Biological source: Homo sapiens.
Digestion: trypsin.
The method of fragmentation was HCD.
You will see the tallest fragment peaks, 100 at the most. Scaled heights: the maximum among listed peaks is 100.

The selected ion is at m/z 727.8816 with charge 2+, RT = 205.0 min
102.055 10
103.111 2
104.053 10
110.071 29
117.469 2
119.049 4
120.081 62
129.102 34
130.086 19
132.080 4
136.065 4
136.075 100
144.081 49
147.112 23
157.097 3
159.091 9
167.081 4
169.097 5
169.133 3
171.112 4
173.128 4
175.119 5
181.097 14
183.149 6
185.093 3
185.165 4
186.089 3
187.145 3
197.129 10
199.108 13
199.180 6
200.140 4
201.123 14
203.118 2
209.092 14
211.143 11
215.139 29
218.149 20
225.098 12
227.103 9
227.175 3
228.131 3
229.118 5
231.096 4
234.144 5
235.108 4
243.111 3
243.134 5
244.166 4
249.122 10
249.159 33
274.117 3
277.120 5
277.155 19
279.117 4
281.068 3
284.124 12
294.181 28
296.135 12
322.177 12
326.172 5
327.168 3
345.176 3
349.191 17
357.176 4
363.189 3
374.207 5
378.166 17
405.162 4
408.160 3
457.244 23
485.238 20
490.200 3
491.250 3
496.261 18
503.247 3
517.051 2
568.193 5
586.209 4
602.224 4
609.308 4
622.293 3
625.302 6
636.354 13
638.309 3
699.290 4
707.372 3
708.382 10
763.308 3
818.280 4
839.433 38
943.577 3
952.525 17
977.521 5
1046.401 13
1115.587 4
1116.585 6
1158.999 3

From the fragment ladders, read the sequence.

Precursor (2+) at m/z 727.8816: neutral mass 1453.749 Da.

y ions read from the C-terminal end; the starting point is water plus a proton (19.018):
y1 147.112: +128.094 = K
y2 218.149: +71.037 = A
y3 349.191: +131.042 = M
y4 496.261: +147.070 = F
y5 625.302: +129.041 = E
y7 839.433: +214.131 = tentatively L/I + T, order unknown
y8 952.525: +113.092 = L/I
y9 1115.587: +163.062 = Y
From the last y ion to the intact peptide (MH+): 339.17 = a gap, not read here

Beginning at a proton (1.007), read the b ions from the N-terminus:
b2 227.103: +226.096 = tentatively E + P, order unknown
b4 503.247: +276.144 = tentatively L/I + Y, order unknown

Between the cleavages of b 227.103 and y 1115.587, by the precursor mass: 113.07 = L/I

Putting the steps together: {226.096}LYL{214.131}EFMAK. This is not a full sequence. L = Leu or Ile.

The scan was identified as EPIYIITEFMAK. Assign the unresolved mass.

226.096 Da is EP, whose residues add up to 226.095.
214.131 Da is IT, whose residues add up to 214.132.
Its calculated mass is 1453.753 Da, and the precursor gives 1453.749.

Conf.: near certain
Fragment matches: [(102.055, "a1"), (104.053, "imm(M)"), (120.081, "imm(F)"), (129.102, "y1-H2O"), (130.086, "y1-NH3"), (136.075, "imm(Y)"), (147.112, "y1"), (183.149, "internal PI-CO"), (187.145, "internal IT-CO"), (197.129, "internal IT-H2O"), (199.108, "a2"), (199.180, "internal II-CO"), (200.140, "y2-H2O"), (201.123, "y2-NH3"), (209.092, "b2-H2O"), (211.143, "internal PI"), (215.139, "internal IT"), (218.149, "y2"), (227.103, "b2"), (227.175, "internal II"), (231.096, "internal TE"), (249.122, "internal EF-CO"), (249.159, "internal IY-CO"), (277.120, "internal EF"), (277.155, "internal IY"), (279.117, "internal FM"), (322.177, "b3-H2O"), (349.191, "y3"), (374.207, "internal PIY"), (378.166, "internal TEF"), (408.160, "internal EFM"), (485.238, "b4-H2O"), (491.250, "internal ITEF"), (496.261, "y4"), (503.247, "b4"), (625.302, "y5"), (839.433, "y7"), (952.525, "y8"), (1115.587, "y9"), (1116.585, "y9 iso1")]